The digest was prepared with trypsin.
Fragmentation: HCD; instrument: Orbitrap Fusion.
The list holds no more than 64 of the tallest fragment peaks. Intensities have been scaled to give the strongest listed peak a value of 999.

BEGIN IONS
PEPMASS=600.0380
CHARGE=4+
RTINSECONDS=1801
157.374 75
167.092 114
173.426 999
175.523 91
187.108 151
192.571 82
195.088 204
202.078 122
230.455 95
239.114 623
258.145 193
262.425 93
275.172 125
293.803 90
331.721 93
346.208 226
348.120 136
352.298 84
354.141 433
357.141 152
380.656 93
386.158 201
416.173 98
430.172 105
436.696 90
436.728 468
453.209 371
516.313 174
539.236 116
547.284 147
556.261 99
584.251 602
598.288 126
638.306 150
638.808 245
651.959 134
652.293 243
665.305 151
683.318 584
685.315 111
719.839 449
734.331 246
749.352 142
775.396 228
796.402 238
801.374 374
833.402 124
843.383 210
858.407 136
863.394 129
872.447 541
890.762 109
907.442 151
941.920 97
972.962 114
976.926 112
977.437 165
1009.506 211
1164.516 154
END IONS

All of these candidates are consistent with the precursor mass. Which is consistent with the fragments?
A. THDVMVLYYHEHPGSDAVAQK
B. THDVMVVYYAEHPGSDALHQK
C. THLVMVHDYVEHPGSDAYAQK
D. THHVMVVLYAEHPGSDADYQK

(A)

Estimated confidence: 99%
Peak assignments: 275.172 = y2, 346.208 = y3, 516.313 = y5, 775.396 = y8, 872.447 = y9, 436.728 = y9++, 1009.506 = y10, 638.306 = y12++, 719.839 = y13++, 801.374 = y14++, 907.442 = y16++, 972.962 = y17++, 239.114 = b2, 354.141 = b3, 453.209 = b4, 584.251 = b5, 683.318 = b6, 796.402 = b7, 976.926 = b17++, 258.145 = y2-NH3, 665.305 = b6-H2O, 357.141 = int PGSD, 430.172 = int YHE